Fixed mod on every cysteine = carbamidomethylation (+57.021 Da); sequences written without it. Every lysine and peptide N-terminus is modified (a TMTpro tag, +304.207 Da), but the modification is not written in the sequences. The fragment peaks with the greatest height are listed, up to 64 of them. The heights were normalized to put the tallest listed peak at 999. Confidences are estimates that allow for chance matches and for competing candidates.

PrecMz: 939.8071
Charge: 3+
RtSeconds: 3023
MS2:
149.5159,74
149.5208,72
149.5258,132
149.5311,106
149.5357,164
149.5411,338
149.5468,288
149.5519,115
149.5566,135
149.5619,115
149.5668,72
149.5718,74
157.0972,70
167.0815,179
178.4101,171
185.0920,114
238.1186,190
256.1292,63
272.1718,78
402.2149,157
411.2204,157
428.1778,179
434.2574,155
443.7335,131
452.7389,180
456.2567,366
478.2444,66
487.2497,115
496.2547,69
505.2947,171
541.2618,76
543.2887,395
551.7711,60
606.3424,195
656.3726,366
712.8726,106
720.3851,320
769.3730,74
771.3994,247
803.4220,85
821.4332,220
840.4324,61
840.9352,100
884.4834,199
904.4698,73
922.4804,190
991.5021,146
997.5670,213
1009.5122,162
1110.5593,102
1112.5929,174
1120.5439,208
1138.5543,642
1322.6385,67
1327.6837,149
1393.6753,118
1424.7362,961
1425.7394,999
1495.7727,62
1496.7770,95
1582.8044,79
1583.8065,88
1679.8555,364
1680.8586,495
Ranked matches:
1. EATNTTSEPSAPSQDLLDLSPSPR, probability 99%
Modified residues: only the fixed ones | Elemental formula: C112[13C]7H194N30[15N]2O46 | Cleavages seen: 20 of 23 | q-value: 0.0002 | Protein match: TOM1-like protein 1 (TOM1L1, O75674) | Stretches of unproven order: S13-Q14, P21-S22, P23-R24
What each peak is: 157.10 -> internal PS-CO, 167.08 -> internal PS-H2O, 185.09 -> internal PS, 238.12 -> internal PSA-H2O, 256.13 -> internal PSA, 272.17 -> y2, 428.18 -> internal PSQD, 434.26 -> b1, 456.26 -> y4, 505.29 -> b2, 541.26 -> internal PSQDL, 543.29 -> y5, 606.34 -> b3, 656.37 -> y6, 712.87 -> y13(2+), 720.39 -> b4, 771.40 -> y7, 803.42 -> b5-H2O, 821.43 -> b5, 840.43 -> y16(2+), 840.94 -> y16(2+) 13C, 884.48 -> y8, 904.47 -> b6-H2O, 922.48 -> b6, 991.50 -> b7-H2O, 997.57 -> y9, 1009.51 -> b7, 1110.56 -> a8, 1112.59 -> y10, 1120.54 -> b8-H2O, 1138.55 -> b8, 1322.64 -> b10, 1327.68 -> y12, 1393.68 -> b11, 1424.74 -> y13, 1425.74 -> y13 13C, 1495.77 -> y14, 1496.78 -> y14 13C, 1582.80 -> y15, 1583.81 -> y15 13C, 1679.86 -> y16, 1680.86 -> y16 13C

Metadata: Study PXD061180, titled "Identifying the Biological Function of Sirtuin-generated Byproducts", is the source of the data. The sample under study is from Homo sapiens. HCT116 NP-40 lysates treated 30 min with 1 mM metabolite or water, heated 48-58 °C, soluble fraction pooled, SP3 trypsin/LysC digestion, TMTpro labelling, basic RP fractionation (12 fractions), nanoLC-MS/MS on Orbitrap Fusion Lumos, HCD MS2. Conditions of this sample: strain: HCT116; material: cell lysate; extract: soluble fraction after 48-58 °C heat gradient; multiplexed treatments: water control, O-acetyl-ADP-ribose, ADP-ribose, nicotinamide, NAD, AMP (1 mM each). Digestion enzyme: trypsin. Spectra were acquired by HCD fragmentation; the instrument was Orbitrap Fusion Lumos.